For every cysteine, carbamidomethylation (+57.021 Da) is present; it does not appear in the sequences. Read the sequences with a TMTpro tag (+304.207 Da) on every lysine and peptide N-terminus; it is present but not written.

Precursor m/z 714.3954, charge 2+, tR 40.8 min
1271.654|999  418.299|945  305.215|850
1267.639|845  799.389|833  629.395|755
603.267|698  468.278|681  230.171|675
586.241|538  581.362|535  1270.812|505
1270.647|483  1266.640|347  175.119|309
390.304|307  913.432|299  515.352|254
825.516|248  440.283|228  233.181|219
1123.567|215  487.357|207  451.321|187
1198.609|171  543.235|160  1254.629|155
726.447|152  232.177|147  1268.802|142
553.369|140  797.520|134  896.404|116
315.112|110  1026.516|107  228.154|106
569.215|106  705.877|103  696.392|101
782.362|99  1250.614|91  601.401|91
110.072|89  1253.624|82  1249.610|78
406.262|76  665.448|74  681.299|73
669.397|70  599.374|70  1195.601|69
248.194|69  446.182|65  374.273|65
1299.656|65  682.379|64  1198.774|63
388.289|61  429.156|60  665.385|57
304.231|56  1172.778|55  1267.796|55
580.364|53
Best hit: PLNPVPGCNR (confidence 0.99)
Modified residues: only the fixed ones | Calculated mass: 1426.7676 Da | Cleavages seen: 6 of 9 | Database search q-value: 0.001 | Protein match: Cation-independent mannose-6-phosphate receptor (IGF2R, P11717) | Location: 816-825 | Protein's organism: Homo sapiens | Observed mass: 1426.776 Da | Residues whose order the peaks leave open: P6-N9
Identified fragments: 175.119 [y1] | 603.267 [y5] | 799.389 [y7] | 913.432 [y8] | 1026.516 [y9] | 515.352 [b2] | 629.395 [b3] | 726.447 [b4] | 825.516 [b5] | 586.241 [y5-NH3] | 782.362 [y7-NH3] | 896.404 [y8-NH3] | 374.273 [a1] | 487.357 [a2] | 601.401 [a3] | 797.520 [a5] | 705.877 [precursor-NH3(2+)] | 315.112 [int PGC] | 429.156 [int PGCN] | 305.215 [whole tag]

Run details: Host proteins cross-linked to influenza A haemagglutinin were knocked down by siRNA in A549 cells, and the effect on the host proteome and on haemagglutinin glycosylation after infection was measured. Full proteome and glycopeptide-enriched samples were TMT-labelled, pooled and pre-fractionated before LC-MS/MS; these runs are full-proteome fractions of one TMT set. Conditions of this sample: organism: Homo sapiens; influenza A virus; strain: A549; material: cells; fraction: F13. Digestion was done with trypsin. Fragmentation: HCD.